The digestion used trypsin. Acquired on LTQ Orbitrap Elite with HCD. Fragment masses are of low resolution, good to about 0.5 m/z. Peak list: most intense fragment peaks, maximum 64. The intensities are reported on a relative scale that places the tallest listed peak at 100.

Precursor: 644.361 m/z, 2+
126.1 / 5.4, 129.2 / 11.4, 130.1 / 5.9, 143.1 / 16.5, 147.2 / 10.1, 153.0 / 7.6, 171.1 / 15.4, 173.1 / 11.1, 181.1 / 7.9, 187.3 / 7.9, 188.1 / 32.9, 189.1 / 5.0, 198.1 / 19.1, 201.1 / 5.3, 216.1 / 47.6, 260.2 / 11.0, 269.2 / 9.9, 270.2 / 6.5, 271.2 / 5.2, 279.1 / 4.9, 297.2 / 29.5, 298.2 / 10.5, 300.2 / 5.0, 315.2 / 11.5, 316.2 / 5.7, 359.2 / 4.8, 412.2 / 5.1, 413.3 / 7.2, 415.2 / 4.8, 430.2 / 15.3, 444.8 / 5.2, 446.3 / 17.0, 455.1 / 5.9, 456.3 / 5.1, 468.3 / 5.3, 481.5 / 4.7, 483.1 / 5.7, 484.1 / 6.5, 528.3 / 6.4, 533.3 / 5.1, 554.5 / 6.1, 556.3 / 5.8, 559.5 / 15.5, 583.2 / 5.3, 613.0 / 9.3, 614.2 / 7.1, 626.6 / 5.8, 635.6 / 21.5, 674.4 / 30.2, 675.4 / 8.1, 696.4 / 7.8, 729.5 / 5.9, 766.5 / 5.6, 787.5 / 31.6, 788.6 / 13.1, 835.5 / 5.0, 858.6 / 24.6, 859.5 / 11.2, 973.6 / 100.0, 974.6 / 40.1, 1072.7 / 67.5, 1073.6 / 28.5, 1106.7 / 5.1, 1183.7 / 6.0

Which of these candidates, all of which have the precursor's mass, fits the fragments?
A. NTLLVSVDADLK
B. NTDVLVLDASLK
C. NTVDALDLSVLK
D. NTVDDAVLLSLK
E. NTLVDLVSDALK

C

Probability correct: 99%
Annotation:
* 129.2 = y1-H2O
* 147.2 = y1
* 188.1 = a2
* 198.1 = b2-H2O
* 216.1 = b2
* 260.2 = y2
* 297.2 = b3-H2O
* 315.2 = b3
* 359.2 = y3
* 412.2 = b4-H2O
* 413.3 = b4-NH3
* 430.2 = b4
* 446.3 = y4
* 484.1 = b5-NH3
* 559.5 = y5
* 635.6 = prec-H2O(2+)
* 674.4 = y6
* 675.4 = y6 isotope
* 729.5 = b7
* 787.5 = y7
* 788.6 = y7 isotope
* 858.6 = y8
* 859.5 = y8 isotope
* 973.6 = y9
* 974.6 = y9 isotope
* 1072.7 = y10
* 1073.6 = y10 isotope